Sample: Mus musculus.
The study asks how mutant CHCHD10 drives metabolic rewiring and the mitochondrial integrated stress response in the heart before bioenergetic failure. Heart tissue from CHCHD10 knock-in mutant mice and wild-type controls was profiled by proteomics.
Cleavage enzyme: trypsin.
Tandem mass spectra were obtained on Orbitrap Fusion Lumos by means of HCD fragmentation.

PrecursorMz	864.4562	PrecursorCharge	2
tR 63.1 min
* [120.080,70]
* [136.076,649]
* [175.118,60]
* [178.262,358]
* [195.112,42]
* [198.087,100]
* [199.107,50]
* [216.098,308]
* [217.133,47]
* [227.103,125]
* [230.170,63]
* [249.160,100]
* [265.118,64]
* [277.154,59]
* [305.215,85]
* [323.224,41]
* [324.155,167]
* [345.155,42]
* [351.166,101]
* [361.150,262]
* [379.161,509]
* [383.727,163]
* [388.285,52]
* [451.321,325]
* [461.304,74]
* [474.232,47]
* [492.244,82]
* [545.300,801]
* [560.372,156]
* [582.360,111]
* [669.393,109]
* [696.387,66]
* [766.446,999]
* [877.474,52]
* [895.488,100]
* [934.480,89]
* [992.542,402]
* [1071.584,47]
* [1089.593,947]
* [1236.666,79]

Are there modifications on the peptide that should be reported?
Yes, the following: a TMTpro tag on K12.

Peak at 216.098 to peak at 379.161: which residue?
The two peaks differ by 163.063; this matches tyrosine (Y), residue mass 163.063.

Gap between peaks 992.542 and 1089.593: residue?
The spacing of 97.051 matches proline (P), whose residue mass is 97.053.

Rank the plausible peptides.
{"NTYIFPPEPSMK(+304.21)": "99%"}

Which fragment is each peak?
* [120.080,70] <immonium F>
* [136.076,649] <immonium Y>
* [175.118,60] <unassigned>
* [178.262,358] <unassigned>
* [195.112,42] <PP internal>
* [198.087,100] <b2-H2O>
* [199.107,50] <PE-CO internal>
* [216.098,308] <b2>
* [217.133,47] <unassigned>
* [227.103,125] <PE internal>
* [230.170,63] <unassigned>
* [249.160,100] <YI-CO internal>
* [265.118,64] <TY internal>
* [277.154,59] <YI internal>
* [305.215,85] <intact tag>
* [323.224,41] <unassigned>
* [324.155,167] <PPE internal>
* [345.155,42] <unassigned>
* [351.166,101] <a3>
* [361.150,262] <b3-H2O>
* [379.161,509] <b3>
* [383.727,163] <unassigned>
* [388.285,52] <unassigned>
* [451.321,325] <y1>
* [461.304,74] <unassigned>
* [474.232,47] <b4-H2O>
* [492.244,82] <b4>
* [545.300,801] <y7²⁺>
* [560.372,156] <unassigned>
* [582.360,111] <y2>
* [669.393,109] <y3>
* [696.387,66] <unassigned>
* [766.446,999] <y4>
* [877.474,52] <y5-H2O>
* [895.488,100] <y5>
* [934.480,89] <unassigned>
* [992.542,402] <y6>
* [1071.584,47] <y7-H2O>
* [1089.593,947] <y7>
* [1236.666,79] <y8>